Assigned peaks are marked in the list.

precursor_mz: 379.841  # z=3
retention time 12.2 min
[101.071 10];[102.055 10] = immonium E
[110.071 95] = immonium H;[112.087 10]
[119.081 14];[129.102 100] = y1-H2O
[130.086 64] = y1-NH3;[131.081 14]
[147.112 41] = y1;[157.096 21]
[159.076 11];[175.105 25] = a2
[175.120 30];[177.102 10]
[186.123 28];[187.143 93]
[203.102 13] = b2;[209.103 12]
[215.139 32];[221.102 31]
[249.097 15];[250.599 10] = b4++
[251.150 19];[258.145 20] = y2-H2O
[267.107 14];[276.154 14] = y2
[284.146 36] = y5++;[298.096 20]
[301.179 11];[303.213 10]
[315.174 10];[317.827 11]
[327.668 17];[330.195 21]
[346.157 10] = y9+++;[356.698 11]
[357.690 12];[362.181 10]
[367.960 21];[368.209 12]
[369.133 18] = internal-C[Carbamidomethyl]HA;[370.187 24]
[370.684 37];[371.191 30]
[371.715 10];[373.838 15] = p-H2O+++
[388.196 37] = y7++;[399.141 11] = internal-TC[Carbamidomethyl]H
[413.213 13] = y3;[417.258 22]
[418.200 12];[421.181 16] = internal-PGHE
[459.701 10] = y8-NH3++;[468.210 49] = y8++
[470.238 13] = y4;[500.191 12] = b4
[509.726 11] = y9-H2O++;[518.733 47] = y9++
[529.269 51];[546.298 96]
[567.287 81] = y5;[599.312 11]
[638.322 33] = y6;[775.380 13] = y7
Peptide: TTC[Carbamidomethyl]HAPGHEK, probability 0.99
Modifications: carbamidomethylation on C3
Chemical formula: C46H72N16O16S
Monoisotopic mass: 1136.5033 Da
Intensity explained: 50%
Cleavages seen: 9 of 9
Precursor neutral mass: 1136.501 Da

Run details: Species of origin: Homo sapiens. The sample: material: cell line; strain: 59M. Peptides were generated by digestion with trypsin. Fragmentation was carried out by HCD.